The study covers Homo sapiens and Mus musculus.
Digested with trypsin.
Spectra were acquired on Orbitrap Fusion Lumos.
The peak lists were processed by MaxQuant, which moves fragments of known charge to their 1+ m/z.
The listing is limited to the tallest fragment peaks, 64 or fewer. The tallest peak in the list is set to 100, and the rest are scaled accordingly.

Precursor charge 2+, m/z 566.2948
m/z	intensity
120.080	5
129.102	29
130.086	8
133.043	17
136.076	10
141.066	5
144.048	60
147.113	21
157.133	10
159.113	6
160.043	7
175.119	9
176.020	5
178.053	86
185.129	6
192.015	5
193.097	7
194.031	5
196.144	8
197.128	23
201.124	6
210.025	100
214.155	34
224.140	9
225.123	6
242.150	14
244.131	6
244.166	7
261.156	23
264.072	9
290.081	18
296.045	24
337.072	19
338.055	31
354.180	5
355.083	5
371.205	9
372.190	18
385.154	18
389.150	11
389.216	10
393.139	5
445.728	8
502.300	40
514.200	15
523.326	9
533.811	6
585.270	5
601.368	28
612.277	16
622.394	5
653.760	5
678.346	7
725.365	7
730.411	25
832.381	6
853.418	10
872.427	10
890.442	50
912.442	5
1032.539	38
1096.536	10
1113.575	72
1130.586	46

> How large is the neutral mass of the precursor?
The expression (m/z − 1.00728) × 2 evaluates to 1130.575 Da.

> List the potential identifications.
1. QLC(+57.02)EVLQNK, probability 99%

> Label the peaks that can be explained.
129.102 [y1-H2O]; 130.086 [y1-NH3]; 133.043 [immonium C(cam)]; 147.113 [y1]; 214.155 [a2]; 224.140 [b2-H2O]; 225.123 [b2-NH3]; 242.150 [b2]; 244.131 [y2-NH3]; 261.156 [y2]; 371.205 [y3-H2O]; 372.190 [y3-NH3]; 385.154 [b3-NH3]; 389.150 [internal C(+57.02)EV]; 389.216 [y3]; 445.728 [y7^2]; 502.300 [y4]; 514.200 [b4-NH3]; 601.368 [y5]; 612.277 [b5-H2O]; 725.365 [b6-H2O]; 730.411 [y6]; 853.418 [b7-H2O]; 872.427 [y7-H2O]; 890.442 [y7]

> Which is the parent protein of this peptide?
Protein mono-ADP-ribosyltransferase PARP9 (PARP9, Q8IXQ6, Homo sapiens), residues 80 to 88; the same sequence is also encoded elsewhere (other genes: 1).

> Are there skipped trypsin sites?
None were missed.

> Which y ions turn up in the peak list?
y1, y2, y3, y4, y5, y6 and y7.

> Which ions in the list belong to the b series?
b2.